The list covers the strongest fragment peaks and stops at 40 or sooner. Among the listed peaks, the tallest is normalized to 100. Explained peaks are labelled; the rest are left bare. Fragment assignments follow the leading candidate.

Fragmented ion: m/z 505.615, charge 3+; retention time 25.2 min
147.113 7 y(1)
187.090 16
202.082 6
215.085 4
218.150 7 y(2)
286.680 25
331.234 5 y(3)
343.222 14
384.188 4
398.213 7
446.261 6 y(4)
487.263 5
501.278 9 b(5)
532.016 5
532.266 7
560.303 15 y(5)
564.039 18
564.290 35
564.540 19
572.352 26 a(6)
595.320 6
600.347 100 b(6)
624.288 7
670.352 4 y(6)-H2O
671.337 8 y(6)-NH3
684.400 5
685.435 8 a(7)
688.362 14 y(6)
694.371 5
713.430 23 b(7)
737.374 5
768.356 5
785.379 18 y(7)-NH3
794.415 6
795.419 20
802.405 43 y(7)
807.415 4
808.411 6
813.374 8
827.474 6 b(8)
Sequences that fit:
  LSRGSVINQNDLAK, probability 99%
Modifications: none | Formula: C63H111N21O22 | Calculated mass: 1513.8213 Da | Explained intensity: 55% | Bond coverage: 9 of 13 | Protein match: Zinc finger transcription factor Trps1 (TRPS1, Q9UHF7) | Location: 475-488 | Neutral mass: 1513.823 Da

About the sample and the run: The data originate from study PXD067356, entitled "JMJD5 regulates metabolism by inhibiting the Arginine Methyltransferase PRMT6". Species in the dataset: Homo sapiens and Mus musculus. Sample details: genotype: JMJD5 catalytically dead mutant. Protease used: trypsin. MS/MS on Orbitrap Fusion Lumos, fragmentation by HCD.